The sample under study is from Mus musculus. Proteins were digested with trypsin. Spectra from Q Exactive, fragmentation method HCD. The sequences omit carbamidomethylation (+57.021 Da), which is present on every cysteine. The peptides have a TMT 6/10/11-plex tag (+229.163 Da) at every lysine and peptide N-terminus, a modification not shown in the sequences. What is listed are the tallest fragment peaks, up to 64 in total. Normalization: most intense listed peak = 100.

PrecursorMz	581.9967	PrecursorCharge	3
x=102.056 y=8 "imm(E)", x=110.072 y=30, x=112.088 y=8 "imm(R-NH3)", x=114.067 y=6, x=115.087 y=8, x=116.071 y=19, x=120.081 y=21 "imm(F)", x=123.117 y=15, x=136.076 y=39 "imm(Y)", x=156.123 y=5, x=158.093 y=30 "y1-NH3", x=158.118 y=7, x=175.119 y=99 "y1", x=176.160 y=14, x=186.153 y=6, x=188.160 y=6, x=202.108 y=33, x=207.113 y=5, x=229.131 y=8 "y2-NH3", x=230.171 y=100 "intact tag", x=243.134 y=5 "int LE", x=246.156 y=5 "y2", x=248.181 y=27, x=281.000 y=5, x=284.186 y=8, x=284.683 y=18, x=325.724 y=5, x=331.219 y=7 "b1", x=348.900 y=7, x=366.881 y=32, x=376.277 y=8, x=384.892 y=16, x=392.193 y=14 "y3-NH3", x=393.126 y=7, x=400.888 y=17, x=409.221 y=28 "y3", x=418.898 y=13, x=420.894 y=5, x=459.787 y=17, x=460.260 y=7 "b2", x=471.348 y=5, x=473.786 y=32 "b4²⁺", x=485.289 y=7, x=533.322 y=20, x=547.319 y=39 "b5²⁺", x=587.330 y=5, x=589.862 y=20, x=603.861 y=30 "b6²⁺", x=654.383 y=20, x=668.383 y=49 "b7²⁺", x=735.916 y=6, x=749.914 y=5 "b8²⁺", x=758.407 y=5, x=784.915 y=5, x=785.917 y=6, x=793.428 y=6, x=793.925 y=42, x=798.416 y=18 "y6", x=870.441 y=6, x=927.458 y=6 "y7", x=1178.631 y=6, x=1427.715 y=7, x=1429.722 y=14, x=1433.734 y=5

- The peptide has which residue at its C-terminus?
  Arginine, written R.

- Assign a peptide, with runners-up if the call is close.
    TEKEFLEYAR (secure, 99%)

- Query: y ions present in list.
  y1, y2, y3, y6 and y7.

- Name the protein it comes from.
  Large ribosomal subunit protein mL45 (Mrpl45, Q9D0Q7), residues 52 to 61.

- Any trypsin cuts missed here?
  Missed after K3; count 1.